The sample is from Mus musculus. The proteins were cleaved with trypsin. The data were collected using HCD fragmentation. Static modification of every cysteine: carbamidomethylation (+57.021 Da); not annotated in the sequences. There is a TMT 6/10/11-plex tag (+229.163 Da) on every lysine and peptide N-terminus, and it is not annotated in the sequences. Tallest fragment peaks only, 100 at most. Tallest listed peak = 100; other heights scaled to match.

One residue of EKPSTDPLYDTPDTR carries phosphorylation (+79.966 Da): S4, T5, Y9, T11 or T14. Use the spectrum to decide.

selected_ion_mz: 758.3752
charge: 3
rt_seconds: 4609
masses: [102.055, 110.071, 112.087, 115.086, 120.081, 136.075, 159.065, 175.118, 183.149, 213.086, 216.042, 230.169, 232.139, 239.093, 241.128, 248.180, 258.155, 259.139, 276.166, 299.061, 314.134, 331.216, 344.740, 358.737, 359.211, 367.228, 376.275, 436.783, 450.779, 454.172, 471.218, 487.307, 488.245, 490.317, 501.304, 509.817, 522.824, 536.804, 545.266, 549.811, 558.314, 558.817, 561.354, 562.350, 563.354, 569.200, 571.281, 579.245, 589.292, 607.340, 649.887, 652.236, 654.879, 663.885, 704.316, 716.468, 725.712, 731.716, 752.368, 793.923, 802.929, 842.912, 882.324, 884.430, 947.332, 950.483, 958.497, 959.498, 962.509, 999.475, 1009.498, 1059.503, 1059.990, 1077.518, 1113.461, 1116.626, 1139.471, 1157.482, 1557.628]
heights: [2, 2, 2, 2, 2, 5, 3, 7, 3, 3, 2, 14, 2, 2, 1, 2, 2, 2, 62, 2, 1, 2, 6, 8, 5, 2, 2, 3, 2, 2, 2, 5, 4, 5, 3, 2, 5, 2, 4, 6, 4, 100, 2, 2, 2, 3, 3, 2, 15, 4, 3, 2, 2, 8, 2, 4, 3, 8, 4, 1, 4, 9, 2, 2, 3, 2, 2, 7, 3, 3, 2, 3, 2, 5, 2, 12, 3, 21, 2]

Assigned site Y9: EKPSTDPLY[Phospho]DTPDTR. Supporting ion data: y5 at 589.292, y6 at 704.316 and b10 2+ at 842.912. Fit: Y9, not T11. Y9 accounts for b6 2+ at 558.817, b6 at 1116.626 and y9 at 1157.482, which T5 cannot do. Y9 fits b6 2+ at 558.817, b6 at 1116.626 and y9 at 1157.482; the alternative, S4, fails to.

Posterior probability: 0.99
Peak annotations: 102.055 = immonium E, 112.087 = immonium R-NH3, 136.075 = immonium Y, 175.118 = y1, 213.086 = internal-DP, 216.042 = immonium Y(ph), 230.169 = whole tag, 258.155 = y2-H2O, 259.139 = y2-NH3, 276.166 = y2, 314.134 = internal-TDP, 331.216 = a1, 358.737 = b2 2+, 359.211 = b1, 450.779 = b4 2+, 454.172 = internal-PLY[Phospho], 471.218 = y4-NH3, 488.245 = y4, 501.304 = b5 2+, 549.811 = b6-H2O 2+, 558.817 = b6 2+, 569.200 = internal-DPLY[Phospho], 571.281 = y5-H2O, 579.245 = y9 2+, 589.292 = y5, 607.340 = b7 2+, 654.879 = b8-H2O 2+, 663.885 = b8 2+, 704.316 = y6, 716.468 = b2, 725.712 = prec-H3PO4 3+, 752.368 = prec-H2O 3+, 842.912 = b10 2+, 884.430 = b11-H2O 2+, 999.475 = b13 2+, 1116.626 = b6, 1139.471 = y9-H2O, 1157.482 = y9, 1557.628 = y13